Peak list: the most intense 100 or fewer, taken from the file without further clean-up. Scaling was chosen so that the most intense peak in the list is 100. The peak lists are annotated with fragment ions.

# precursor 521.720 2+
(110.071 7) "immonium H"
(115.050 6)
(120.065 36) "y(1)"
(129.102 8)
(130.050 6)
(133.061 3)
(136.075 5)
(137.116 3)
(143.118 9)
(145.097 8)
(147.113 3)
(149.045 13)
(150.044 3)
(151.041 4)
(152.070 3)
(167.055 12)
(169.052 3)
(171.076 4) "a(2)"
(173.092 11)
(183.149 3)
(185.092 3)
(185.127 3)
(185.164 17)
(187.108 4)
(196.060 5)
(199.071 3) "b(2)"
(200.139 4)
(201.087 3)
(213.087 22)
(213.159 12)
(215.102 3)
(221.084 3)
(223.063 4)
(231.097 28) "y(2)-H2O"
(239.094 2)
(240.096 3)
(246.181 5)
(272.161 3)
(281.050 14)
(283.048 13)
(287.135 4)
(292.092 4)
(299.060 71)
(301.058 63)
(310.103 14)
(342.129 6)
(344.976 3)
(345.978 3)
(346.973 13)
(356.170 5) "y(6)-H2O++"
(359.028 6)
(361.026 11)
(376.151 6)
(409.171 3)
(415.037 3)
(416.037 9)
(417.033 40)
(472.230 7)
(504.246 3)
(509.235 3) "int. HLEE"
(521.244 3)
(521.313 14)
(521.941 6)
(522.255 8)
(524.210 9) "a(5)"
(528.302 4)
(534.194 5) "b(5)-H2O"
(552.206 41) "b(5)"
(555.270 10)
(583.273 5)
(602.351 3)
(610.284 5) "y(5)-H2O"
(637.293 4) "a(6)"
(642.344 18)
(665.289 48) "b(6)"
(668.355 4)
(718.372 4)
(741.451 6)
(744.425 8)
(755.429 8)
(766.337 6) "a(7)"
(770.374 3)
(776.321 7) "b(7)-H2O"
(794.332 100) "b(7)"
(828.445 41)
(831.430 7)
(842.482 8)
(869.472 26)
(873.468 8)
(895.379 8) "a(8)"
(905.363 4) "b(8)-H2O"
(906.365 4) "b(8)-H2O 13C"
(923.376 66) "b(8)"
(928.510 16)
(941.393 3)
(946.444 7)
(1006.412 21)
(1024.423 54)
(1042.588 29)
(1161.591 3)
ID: [-17.0265]-QSDTHLEET (prob. 99%)
Formula: C42H63N11O20; Share of listed intensity explained: 32%; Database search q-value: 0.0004; Protein's organism: Homo sapiens; Measured neutral mass: 1041.425 Da; Order taken from the database: Q1-S2, D3-H5

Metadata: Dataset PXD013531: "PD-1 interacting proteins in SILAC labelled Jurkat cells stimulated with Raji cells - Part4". Sample origin: Homo sapiens. Experimental condition: strain: Jurkat T cells with heavy-labelled Raji B cells; material: PD-1-OST affinity-purified complexes from cell lysate; extract: Strep-Tactin affinity purification. Cleaved with trypsin. Spectra were acquired on Orbitrap Fusion Lumos. The peak lists were processed by MaxQuant, which moves fragments of known charge to their 1+ m/z.